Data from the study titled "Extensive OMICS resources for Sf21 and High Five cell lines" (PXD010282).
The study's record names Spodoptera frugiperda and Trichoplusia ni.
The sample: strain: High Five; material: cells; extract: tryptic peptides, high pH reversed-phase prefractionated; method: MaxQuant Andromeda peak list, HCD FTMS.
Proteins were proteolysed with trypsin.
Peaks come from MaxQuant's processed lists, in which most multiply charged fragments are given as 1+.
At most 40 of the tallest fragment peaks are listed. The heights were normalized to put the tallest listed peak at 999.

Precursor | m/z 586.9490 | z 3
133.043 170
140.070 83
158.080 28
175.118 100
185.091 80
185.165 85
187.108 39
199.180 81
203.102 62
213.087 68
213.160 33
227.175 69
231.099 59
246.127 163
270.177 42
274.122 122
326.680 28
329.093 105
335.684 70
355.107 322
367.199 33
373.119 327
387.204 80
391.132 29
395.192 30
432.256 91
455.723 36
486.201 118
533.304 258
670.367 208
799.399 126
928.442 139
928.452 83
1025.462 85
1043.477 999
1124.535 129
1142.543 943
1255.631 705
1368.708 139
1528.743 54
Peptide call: ETC(+57.02)LLVDEEHTSAVR
Posterior probability: 0.99
Other contenders: none
PTMs: carbamidomethylation on C3
Formula: C72H119N21O28S
Calculated mass: 1757.8254 Da
Intensity explained: 86%
Backbone bonds with an ion: 11 of 14
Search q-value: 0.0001
Fragment annotation: 175.118 is y1; 432.256 is y4; 533.304 is y5; 670.367 is y6; 335.684 is y6²⁺; 799.399 is y7; 928.452 is y8; 1043.477 is y9; 1142.543 is y10; 1255.631 is y11; 1368.708 is y12; 1528.743 is y13; 231.099 is b2; 391.132 is b3; 326.680 is y6-H2O²⁺; 455.723 is y8-H2O²⁺; 1025.462 is y9-H2O; 1124.535 is y10-H2O; 213.087 is b2-H2O; 373.119 is b3-H2O; 486.201 is b4-H2O; 203.102 is a2; 185.165 is int. LV-CO; 199.180 is int. LL-CO; 213.160 is int. LV; 227.175 is int. LL; 246.127 is int. C(+57.02)L-CO; 274.122 is int. C(+57.02)L; 387.204 is int. C(+57.02)LL; 133.043 is imm. C(cam)